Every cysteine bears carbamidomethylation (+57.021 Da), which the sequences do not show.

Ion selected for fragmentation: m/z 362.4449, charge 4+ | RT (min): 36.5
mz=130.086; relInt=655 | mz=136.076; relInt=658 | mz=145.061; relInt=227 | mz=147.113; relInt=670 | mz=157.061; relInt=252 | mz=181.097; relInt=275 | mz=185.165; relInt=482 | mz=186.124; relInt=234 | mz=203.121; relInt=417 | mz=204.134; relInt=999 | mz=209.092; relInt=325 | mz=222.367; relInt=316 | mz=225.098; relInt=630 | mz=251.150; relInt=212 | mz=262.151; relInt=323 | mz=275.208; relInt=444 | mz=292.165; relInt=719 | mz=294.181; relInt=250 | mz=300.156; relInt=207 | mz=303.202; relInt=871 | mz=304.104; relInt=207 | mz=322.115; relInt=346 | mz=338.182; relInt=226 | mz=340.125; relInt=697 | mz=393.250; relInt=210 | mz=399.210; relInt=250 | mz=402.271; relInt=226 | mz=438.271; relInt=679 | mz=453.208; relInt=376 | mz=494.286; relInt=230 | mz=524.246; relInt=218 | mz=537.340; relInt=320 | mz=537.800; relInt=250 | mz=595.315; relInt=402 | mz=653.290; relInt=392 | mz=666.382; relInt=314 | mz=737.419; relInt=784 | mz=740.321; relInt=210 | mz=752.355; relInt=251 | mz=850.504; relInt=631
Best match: IGSDSHLAEVYKK
Probability correct: 99%
Calculated monoisotopic mass: 1445.7514 Da
Intensity explained: 48%
Cleavages seen: 10 of 12
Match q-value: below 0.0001
Protein: Ferredoxin--nitrite reductase, chloroplastic (KK1_046628, A0A151UD23)
Residues: 537-549
Taxon: Cajanus cajan
Measured neutral mass: 1445.750 Da
Interpreted peaks:
- y1-NH3+, 130.086
- imm. Y, 136.076
- y1+, 147.113
- y2+, 275.208
- internal AEV, 300.156
- internal DSH-H2O, 322.115
- internal SHL, 338.182
- internal DSH, 340.125
- y3+, 438.271
- internal DSHL, 453.208
- y8++, 494.286
- y4+, 537.340
- y9++, 537.800
- y10++, 595.315
- y5+, 666.382
- y6+, 737.419
- y7+, 850.504

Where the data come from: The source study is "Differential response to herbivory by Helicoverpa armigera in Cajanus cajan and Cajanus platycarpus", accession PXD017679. Sample organism: Cajanus cajan. Sample conditions: material: leaf. Enzyme: trypsin. Data acquired on Q Exactive HF.